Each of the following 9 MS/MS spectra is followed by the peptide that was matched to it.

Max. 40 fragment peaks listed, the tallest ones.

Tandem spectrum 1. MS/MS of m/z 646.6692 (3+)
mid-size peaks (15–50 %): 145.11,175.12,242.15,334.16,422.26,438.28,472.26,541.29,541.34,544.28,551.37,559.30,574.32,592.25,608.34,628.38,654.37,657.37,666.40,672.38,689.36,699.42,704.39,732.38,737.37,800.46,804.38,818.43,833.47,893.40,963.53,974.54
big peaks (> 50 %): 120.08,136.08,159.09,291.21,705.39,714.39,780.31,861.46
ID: (+144.10)-GTC(+57.02)EMGILQVPWMK(+144.10)
Est. probability: 0.99
Could also be: none
Peak annotations: 145.11 (tag ion); 159.09 (imm W); 291.21 (y1); 422.26 (y2); 592.25 (b4); 608.34 (y3); 705.39 (y4); 780.31 (b6); 893.40 (b7)

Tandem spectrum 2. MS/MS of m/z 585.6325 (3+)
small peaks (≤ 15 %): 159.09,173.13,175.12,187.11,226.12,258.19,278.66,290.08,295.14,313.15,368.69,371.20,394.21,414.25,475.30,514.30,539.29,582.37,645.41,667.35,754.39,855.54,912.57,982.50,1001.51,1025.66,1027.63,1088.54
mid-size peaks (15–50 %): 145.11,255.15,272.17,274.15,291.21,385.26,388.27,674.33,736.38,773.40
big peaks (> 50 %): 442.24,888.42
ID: (+144.10)-EPAPQSIDVC(+57.02)ELPR
Est. probability: 0.99
Could also be: none
Peak annotations: 145.11 (tag ion); 175.12 (y1); 226.12 (internal PQ); 255.15 (y2-NH3); 272.17 (y2); 274.15 (b1); 290.08 (internal C(+57.02)E); 295.14 (internal PQS-H2O); 313.15 (internal PQS); 371.20 (b2); 385.26 (y3); 394.21 (internal PAPQ); 414.25 (a3); 442.24 (b3); 514.30 (y4); 539.29 (b4); 667.35 (b5); 674.33 (y5); 736.38 (b6-H2O); 754.39 (b6); 773.40 (y6); 888.42 (y7); 982.50 (b8); 1001.51 (y8); 1088.54 (y9)

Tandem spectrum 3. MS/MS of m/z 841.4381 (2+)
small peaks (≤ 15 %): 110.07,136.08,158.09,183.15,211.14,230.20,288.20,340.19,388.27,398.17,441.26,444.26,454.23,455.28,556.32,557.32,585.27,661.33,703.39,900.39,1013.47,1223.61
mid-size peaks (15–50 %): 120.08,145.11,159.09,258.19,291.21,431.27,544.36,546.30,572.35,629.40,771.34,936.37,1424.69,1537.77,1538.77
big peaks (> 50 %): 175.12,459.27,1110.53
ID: (+144.10)-LSNLPLENMTSYR
Est. probability: 0.99
Could also be: none
Peak annotations: 136.08 (imm Y); 145.11 (tag ion); 158.09 (y1-NH3); 175.12 (y1); 183.15 (internal LP-CO); 211.14 (internal LP); 230.20 (a1); 258.19 (b1); 340.19 (internal PLE); 431.27 (a3); 441.26 (b3-H2O); 454.23 (internal PLEN); 459.27 (b3); 544.36 (a4); 572.35 (b4); 585.27 (internal PLENM); 771.34 (y6); 900.39 (y7); 1013.47 (y8); 1110.53 (y9); 1223.61 (y10); 1424.69 (y12)

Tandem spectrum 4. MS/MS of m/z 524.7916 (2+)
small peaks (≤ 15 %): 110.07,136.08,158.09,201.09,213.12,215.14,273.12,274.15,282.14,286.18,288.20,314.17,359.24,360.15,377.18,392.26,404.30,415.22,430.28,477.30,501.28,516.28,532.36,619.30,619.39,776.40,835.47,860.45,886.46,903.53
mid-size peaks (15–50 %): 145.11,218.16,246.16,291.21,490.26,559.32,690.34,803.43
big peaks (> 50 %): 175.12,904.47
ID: (+144.10)-TLAEISDR
Est. probability: 0.99
Could also be: none
Peak annotations: 145.11 (tag ion); 158.09 (y1-NH3); 175.12 (y1); 201.09 (internal AE); 218.16 (a1); 246.16 (b1); 273.12 (y2-NH3); 314.17 (internal LAE); 359.24 (b2); 360.15 (y3-NH3); 377.18 (y3); 430.28 (b3); 490.26 (y4); 516.28 (precursor-NH3^2+); 559.32 (b4); 619.30 (y5); 690.34 (y6); 803.43 (y7)

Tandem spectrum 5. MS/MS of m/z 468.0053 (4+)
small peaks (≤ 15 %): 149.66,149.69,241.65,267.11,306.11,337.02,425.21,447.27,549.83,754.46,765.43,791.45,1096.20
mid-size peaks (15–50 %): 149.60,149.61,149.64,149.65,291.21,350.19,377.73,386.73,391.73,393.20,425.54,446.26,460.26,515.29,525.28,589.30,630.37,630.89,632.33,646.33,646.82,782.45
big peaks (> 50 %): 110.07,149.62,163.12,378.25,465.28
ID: (+144.10)-K(+144.10)NNHHEENISSK(+144.10)
Est. probability: 0.99
Could also be: none
Peak annotations: 110.07 (imm H); 267.11 (internal HE); 291.21 (y1); 350.19 (b6^3+); 378.25 (y2); 391.73 (b4^2+); 393.20 (b7^3+); 447.27 (y3-H2O); 460.26 (b5^2+); 465.28 (y3); 589.30 (b7^2+); 646.33 (b8^2+); 646.82 (b8^2+ M+1); 754.46 (a4); 765.43 (b4-NH3); 782.45 (b4)

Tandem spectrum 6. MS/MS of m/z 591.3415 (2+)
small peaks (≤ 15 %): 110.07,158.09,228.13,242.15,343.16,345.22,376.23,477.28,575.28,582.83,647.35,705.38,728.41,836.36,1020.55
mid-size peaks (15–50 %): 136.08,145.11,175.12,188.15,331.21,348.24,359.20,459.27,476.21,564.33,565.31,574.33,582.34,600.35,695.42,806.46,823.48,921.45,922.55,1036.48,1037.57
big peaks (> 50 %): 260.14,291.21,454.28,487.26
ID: (+144.10)-DVQIQYK(+144.10)
Est. probability: 0.99
Could also be: none
Peak annotations: 136.08 (imm Y); 145.11 (tag ion); 228.13 (internal VQ); 242.15 (internal QI); 260.14 (b1); 291.21 (y1); 331.21 (a2); 359.20 (b2); 454.28 (y2); 459.27 (a3); 487.26 (b3); 564.33 (y3-H2O); 565.31 (y3-NH3); 582.34 (y3); 582.83 (precursor-NH3^2+); 600.35 (b4); 695.42 (y4); 728.41 (b5); 806.46 (y5-NH3); 823.48 (y5); 922.55 (y6)

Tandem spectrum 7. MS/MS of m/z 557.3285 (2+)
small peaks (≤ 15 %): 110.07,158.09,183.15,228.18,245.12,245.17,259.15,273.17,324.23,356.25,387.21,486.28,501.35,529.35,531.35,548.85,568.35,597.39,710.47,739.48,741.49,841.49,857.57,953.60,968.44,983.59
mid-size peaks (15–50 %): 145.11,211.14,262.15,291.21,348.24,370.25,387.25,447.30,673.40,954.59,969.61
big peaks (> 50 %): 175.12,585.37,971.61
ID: (+144.10)-QPAPEVGK(+144.10)
Est. probability: 0.99
Could also be: none
Peak annotations: 145.11 (tag ion); 245.17 (a1); 273.17 (b1); 291.21 (y1); 348.24 (y2); 447.30 (y3); 673.40 (y5); 841.49 (y7)

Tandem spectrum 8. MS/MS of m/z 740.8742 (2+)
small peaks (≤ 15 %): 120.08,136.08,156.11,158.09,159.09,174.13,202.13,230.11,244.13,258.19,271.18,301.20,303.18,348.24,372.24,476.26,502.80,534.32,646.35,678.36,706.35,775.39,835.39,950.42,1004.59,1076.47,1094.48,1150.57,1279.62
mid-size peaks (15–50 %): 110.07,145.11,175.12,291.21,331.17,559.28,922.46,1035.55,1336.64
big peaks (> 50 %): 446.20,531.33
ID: (+144.10)-GEDLFEDSGVIR
Est. probability: 0.99
Could also be: none
Peak annotations: 120.08 (imm F); 145.11 (tag ion); 158.09 (y1-NH3); 174.13 (a1); 175.12 (y1); 202.13 (b1); 244.13 (internal SGV); 271.18 (y2-NH3); 303.18 (a2); 331.17 (b2); 446.20 (b3); 531.33 (y5); 559.28 (b4); 646.35 (y6); 678.36 (a5); 706.35 (b5); 775.39 (y7); 835.39 (b6); 922.46 (y8); 950.42 (b7); 1035.55 (y9); 1076.47 (b9-H2O); 1094.48 (b9); 1150.57 (y10); 1279.62 (y11)

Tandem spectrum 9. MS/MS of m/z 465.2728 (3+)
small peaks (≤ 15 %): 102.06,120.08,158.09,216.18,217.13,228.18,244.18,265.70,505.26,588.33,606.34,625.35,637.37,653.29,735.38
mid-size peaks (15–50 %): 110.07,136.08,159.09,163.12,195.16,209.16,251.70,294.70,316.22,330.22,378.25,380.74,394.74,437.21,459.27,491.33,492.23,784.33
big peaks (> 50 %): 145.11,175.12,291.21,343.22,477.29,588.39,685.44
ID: (+144.10)-K(+144.10)IEEEWK(+144.10)
Est. probability: 0.99
Could also be: none
Peak annotations: 102.06 (imm E); 145.11 (tag ion); 159.09 (imm W); 209.16 (b1^2+); 265.70 (b2^2+); 291.21 (y1); 330.22 (b3^2+); 394.74 (b4^2+); 459.27 (b5^2+); 477.29 (y2); 588.33 (y3-H2O); 606.34 (y3); 735.38 (y4)

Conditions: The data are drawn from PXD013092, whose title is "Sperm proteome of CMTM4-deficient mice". The sample is from Mus musculus. Sample conditions: material: sperm; itraq mix: Cmtm4 knockout and wild type. Proteins were digested with trypsin. MS used: Q Exactive.